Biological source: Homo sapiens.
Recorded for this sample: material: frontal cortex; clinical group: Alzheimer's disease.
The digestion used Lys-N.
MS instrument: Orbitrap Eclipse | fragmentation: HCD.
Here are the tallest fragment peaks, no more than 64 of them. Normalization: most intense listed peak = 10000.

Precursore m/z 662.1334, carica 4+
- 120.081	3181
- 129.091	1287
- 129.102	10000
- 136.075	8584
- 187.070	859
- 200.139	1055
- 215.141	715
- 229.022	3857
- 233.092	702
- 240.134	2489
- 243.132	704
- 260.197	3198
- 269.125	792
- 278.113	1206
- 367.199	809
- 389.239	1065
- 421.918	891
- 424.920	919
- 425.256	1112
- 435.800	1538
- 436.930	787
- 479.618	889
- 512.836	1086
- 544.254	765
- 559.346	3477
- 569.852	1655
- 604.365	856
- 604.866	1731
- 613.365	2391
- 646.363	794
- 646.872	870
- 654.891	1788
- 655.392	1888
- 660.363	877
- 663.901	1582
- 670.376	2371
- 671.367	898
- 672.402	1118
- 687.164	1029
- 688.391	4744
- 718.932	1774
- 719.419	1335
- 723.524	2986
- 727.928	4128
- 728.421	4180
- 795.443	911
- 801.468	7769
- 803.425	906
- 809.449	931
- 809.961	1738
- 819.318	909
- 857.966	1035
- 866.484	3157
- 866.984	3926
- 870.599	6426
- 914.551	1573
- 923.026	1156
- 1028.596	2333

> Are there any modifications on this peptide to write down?
No reportable modification.

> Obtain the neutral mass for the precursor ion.
(m/z − 1.00728) × 4 = 2644.504 Da.

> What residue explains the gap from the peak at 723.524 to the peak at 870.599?
The two peaks differ by 147.075; this matches phenylalanine (F), residue mass 147.068.

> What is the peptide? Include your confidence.
KIIRVLFPGNSTQYNILEGLEKL
Certainty: firm, 99%

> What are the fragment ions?
260.197: y2, 389.239: y3, 559.346: y5, 688.391: y6, 801.468: y7, 914.551: y8, 1028.596: y9, 660.363: y11^2+, 723.524: b6, 870.599: b7, 435.800: b7^2+, 512.836: b9^2+, 569.852: b10^2+, 613.365: b11^2+, 663.901: b12^2+, 727.928: b13^2+, 809.449: b14^2+, 866.484: b15^2+, 923.026: b16^2+, 670.376: y6-H2O, 671.367: y6-NH3, 604.365: b11-H2O^2+, 604.866: b11-NH3^2+, 654.891: b12-H2O^2+, 655.392: b12-NH3^2+, 718.932: b13-H2O^2+, 719.419: b13-NH3^2+, 857.966: b15-NH3^2+, 187.070: internal EG, 243.132: internal LE, 269.125: internal PGN, 278.113: internal YN, 120.081: immonium F, 136.075: immonium Y, 866.984: b15^2+ isotope

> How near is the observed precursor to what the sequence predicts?
Against the calculated m/z of 662.1311, the error is +3.5 ppm.

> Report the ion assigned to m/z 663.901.
The peak at m/z 663.901 comes from b12^2+, that is, the first 12 residues (KIIRVLFPGNST), charge 2+.

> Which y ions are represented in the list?
y2, y3, y5, y6, y7, y8, y9 and y11.

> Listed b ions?
b6, b7, b9, b10, b11, b12, b13, b14, b15 and b16.